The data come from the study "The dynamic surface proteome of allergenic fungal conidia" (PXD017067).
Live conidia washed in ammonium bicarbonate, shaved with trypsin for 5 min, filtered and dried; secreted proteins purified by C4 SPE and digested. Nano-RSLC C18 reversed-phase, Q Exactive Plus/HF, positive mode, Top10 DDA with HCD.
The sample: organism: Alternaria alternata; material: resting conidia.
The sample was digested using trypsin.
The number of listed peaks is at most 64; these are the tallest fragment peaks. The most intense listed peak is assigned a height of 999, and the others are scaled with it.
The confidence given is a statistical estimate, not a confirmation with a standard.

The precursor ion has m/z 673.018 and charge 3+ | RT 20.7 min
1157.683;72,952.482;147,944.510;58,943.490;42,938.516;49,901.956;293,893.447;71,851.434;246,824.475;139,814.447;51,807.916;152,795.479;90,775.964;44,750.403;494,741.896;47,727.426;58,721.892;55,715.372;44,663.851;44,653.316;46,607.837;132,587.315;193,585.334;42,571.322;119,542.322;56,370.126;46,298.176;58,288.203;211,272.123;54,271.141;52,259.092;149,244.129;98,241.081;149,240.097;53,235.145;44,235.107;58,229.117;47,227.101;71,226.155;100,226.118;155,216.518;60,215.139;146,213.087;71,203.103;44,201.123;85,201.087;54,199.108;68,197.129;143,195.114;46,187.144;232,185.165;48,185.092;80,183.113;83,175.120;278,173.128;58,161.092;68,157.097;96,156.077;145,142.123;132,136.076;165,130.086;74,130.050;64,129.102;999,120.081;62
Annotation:
175.120 → y1 +R
571.322 → y5
727.426 → y6 +R
542.322 → y9++ +KVE
607.837 → y10++ +M
721.892 → y12++ +VE
750.403 → y13++ +G
807.916 → y14++ +D
851.434 → y15++ +S
901.956 → y16++ +T
952.482 → y17++ +T
215.139 → b2 +IT
938.516 → y8-NH3
663.851 → y11-NH3++
741.896 → y13-NH3++
893.447 → y16-NH3++
197.129 → b2-H2O
298.176 → b3-H2O
187.144 → a2
272.123 → internal DGV
Putative peptide: ITTSDGVEMKVERPVAER, 0.99
Theoretical neutral mass: 2016.0310 Da
Share of listed intensity explained: 39%
Bonds covered: 11 of 17
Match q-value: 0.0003
Protein: E3 ubiquitin ligase complex SCF subunit (AA0117_g4096, A0A177DLI1)
Residues: 14-31
Peptide ends: one end was not made by the enzyme
Stretches of unproven order: V7-E8, K10-E12, P14-E17